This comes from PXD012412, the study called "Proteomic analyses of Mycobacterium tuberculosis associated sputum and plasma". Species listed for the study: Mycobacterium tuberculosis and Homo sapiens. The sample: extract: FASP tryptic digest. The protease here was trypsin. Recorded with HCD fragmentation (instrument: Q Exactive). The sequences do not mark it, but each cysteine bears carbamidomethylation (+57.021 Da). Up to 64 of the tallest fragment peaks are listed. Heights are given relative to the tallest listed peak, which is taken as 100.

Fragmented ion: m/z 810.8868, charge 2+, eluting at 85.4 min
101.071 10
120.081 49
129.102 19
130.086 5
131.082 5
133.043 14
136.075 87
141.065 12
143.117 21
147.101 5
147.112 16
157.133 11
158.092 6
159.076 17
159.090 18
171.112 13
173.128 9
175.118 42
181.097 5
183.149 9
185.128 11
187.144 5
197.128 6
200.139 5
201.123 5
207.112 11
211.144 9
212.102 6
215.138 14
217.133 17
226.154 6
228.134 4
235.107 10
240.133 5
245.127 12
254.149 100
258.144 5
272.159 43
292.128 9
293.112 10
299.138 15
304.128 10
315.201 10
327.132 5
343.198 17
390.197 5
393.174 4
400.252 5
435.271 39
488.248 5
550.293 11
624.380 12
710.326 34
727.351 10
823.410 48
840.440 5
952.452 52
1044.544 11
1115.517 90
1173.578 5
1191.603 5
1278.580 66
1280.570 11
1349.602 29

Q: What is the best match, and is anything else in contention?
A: GTLAYYEICDFLR
Confidence: 99%
Close rivals: n/a

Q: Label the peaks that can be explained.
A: 175.12 y1; 435.27 y3; 550.29 y4; 710.33 y5; 823.41 y6; 952.45 y7; 1115.52 y8; 1278.58 y9; 1349.60 y10; 159.08 b2; 272.16 b3; 343.20 b4; 158.09 y1-NH3; 141.07 b2-H2O; 254.15 b3-H2O; 488.25 b5-H2O; 131.08 a2; 315.20 a4; 157.13 int. LA-CO; 185.13 int. LA; 187.14 int. TL-CO; 197.13 int. TL-H2O; 207.11 int. AY-CO; 215.14 int. TL; 235.11 int. AY; 293.11 int. YE; 299.14 int. YY-CO; 327.13 int. YY; 120.08 immonium F; 133.04 immonium C(cam); 136.08 immonium Y

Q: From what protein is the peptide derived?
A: Chitinase-3-like protein 1 (CHI3L1, P36222, Homo sapiens), residues 292 to 304.

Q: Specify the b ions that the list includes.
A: b2, b3 and b4.

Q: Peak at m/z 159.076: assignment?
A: For m/z 159.076, the assignment is b2: the first 2 residues (GT), charge 1+.